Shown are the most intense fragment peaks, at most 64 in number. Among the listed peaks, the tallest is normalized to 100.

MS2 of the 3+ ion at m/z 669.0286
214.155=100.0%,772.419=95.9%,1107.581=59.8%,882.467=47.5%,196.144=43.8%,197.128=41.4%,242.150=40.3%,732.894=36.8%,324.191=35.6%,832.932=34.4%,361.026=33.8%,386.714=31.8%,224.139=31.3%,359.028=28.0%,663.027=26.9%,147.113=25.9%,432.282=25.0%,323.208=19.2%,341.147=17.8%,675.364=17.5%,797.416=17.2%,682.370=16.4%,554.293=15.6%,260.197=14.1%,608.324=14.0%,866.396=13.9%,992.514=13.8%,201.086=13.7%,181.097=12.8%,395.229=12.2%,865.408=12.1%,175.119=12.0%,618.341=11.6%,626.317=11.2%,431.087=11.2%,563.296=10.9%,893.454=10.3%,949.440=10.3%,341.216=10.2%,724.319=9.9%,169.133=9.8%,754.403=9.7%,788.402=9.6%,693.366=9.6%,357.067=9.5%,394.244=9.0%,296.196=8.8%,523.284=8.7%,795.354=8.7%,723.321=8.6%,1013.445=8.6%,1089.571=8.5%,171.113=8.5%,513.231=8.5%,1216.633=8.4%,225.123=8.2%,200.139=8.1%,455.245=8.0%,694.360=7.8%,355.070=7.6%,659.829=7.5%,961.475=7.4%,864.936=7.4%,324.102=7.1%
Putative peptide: QIVAETGAKPTHPGADTALK
Reliability: 99%
Close rivals: none
Monoisotopic mass: 2004.0640 Da
Explained intensity: 71%
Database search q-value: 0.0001
Observed mass: 2004.064 Da
Fragment assignments: y1 at 147.11, y2 at 260.20, y4 at 432.28, y6 at 618.34, y7 at 675.36, y8 at 772.42, y8++ at 386.71, y9++ at 455.25, y11 at 1107.58, y11++ at 554.29, y14++ at 682.37, y15++ at 732.89, y16++ at 797.42, y17++ at 832.93, y18++ at 882.47, b2 at 242.15, b3 at 341.22, y8-H2O at 754.40, y10-H2O at 992.51, y11-H2O at 1089.57, y16-H2O++ at 788.40, b2-H2O at 224.14, b2-NH3 at 225.12, b3-H2O at 323.21, b3-NH3 at 324.19, b4-H2O at 394.24, b4-NH3 at 395.23, b5-H2O at 523.28, b12-NH3 at 1216.63, b12-H2O++ at 608.32, b18-NH3++ at 864.94, a2 at 214.16, p-H2O+++ at 663.03, internal VA at 171.11, internal AK at 200.14, internal AE at 201.09, internal PGAD at 341.15, internal PGADTA at 513.23

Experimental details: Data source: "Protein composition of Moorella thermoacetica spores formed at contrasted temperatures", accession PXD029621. The sample analysed here came from Moorella thermoacetica ATCC 39073. The digest was prepared with trypsin. Precursors were fragmented using HCD; instrument: Exactive Plus.